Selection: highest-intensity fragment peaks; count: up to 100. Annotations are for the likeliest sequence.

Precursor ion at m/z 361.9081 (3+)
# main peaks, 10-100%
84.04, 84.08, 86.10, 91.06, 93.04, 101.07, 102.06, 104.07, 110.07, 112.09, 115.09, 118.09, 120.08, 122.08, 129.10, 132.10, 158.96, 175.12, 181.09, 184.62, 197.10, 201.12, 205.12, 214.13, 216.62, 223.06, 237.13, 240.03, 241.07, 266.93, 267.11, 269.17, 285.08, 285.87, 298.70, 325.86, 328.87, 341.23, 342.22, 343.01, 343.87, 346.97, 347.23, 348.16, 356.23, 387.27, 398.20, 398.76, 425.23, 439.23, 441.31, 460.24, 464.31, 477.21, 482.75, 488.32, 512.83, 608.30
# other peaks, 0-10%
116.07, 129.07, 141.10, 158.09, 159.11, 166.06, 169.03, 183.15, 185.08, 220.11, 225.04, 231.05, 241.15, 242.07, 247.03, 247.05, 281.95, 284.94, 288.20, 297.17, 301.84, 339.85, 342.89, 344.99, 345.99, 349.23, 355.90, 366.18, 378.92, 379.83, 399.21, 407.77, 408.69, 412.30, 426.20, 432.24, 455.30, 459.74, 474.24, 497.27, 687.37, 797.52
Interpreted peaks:
ion	m/z
imm. L/I	86.10
imm. R-17	112.09
y(1)-17	158.09
y(1)	175.12
y(2)	288.20
b(5)(2+)	298.70
b(3)	341.23
b(6)(2+)	349.23
precursor-18(3+)	355.90
precursor-17(3+)	356.23
y(3)	387.27
b(7)(2+)	398.76
y(7)(2+)	407.77
b(8)(2+)	455.30
y(8)(2+)	464.31
y(4)	488.32
Candidate: RLAVRTVIR
Chance of being right: 99%
Mods: none; Formula: C47H90N18O11; Monoisotopic mass: 1082.7036 Da; Share of listed intensity explained: 17%; Cleavages seen: 7 of 8; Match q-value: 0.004; Protein: Large ribosomal subunit protein bL20m (MRPL20, Q9BYC9); Precursor neutral mass: 1082.702 Da

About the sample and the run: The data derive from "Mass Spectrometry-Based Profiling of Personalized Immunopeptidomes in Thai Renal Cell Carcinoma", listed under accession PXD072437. Sample: Homo sapiens. The sample: material: kidney tumour tissue; clinical group: renal cell carcinoma; extract: HLA class I immunopeptides (W6/32 immunoprecipitation); fraction: 1. Protease digestion: not performed. Instrument: Q Exactive HF.